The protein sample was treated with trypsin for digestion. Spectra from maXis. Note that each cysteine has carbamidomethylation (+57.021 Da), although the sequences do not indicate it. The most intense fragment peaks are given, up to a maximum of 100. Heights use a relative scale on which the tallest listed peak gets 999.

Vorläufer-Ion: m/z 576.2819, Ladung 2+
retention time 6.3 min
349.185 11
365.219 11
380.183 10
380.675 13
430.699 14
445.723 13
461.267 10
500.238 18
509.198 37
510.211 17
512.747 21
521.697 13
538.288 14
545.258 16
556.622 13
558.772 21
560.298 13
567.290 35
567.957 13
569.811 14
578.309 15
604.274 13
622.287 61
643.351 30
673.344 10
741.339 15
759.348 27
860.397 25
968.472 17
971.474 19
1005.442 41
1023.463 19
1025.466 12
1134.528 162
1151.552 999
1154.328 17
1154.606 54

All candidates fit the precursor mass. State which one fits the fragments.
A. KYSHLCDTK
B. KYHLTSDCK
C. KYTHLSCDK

KYTHLSCDK, choice C.

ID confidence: 0.99
Fragment annotation: 1151.552: prec; 622.287: y5; 1005.442: b8; 509.198: y4; 643.351: b5; 759.348: y6; 860.397: y7; 1023.463: y8; 741.339: y6-H2O; 430.699: y7(2+); 604.274: y5-H2O; 365.219: a3; 380.183: y6(2+)